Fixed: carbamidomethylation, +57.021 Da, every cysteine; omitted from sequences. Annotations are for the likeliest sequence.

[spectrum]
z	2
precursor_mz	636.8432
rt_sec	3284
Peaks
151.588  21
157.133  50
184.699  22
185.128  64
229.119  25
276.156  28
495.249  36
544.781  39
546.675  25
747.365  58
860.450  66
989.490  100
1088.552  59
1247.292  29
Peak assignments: y2 276.156 | y6 747.365 | y7 860.450 | y8 989.490 | y8++ 495.249 | y9 1088.552 | y9++ 544.781 | b2 185.128 | a2 157.133 | int(VE) 229.119
Putative IDs:
  ALVELAERDEK [99%]
Mods: none
Formula: C54H93N15O20
Cleavages seen: 5 of 10
Protein: 1-deoxy-D-xylulose-5-phosphate synthase (dxs, O67036)
Protein's organism: Aquifex aeolicus
Order not shown by the fragments: A1-L2, A6-D9, E10-K11

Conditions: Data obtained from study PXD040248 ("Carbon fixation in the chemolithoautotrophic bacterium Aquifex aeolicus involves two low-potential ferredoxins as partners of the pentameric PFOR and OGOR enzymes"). Taxonomy: Aquifex aeolicus. Enzymatic digestion was performed using trypsin. Fragment spectra were generated by HCD and measured on Q Exactive.